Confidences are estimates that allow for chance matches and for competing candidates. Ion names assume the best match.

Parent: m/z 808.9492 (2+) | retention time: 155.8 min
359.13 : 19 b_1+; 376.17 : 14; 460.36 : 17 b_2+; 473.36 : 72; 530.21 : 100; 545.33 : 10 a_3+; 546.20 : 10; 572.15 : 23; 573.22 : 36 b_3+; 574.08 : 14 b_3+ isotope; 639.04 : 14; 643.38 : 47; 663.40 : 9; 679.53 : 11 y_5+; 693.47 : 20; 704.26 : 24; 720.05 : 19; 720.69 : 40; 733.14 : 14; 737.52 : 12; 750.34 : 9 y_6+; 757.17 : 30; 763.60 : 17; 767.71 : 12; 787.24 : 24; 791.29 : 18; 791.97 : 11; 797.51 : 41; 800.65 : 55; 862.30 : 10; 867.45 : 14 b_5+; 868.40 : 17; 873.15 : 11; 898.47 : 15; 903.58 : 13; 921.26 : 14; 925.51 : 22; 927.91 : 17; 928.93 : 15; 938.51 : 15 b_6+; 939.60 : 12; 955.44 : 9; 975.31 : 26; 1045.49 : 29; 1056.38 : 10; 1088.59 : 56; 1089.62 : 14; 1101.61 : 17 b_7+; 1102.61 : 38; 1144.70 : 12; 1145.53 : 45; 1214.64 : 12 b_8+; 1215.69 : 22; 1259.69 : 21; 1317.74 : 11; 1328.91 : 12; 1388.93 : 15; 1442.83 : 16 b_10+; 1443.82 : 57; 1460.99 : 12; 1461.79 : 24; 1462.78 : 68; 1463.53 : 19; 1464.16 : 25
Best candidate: (tmt)-ETLFFAYLLDR
Match probability: 0.99
Could also be: -
Modifications: a TMT 6/10/11-plex tag on the N-terminus | Theoretical neutral mass: 1615.8813 Da | Error: +1.6 ppm | Bond coverage: 8 of 10 | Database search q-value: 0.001 | From protein: Dead deah box helicase (PAPYR_3135, A0ABQ8UQE9) | Residues: 2855-2865 | Protein's organism: Paratrimastix pyriformis | Measured neutral mass: 1615.884 Da | Stretches of unproven order: L9-D10

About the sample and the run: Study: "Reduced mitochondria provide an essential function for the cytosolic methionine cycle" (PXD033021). The sample derives from Paratrimastix pyriformis. Proteolysis: trypsin. Acquired on Orbitrap Fusion with CID. Fragment masses are of low resolution, good to about 0.5 m/z.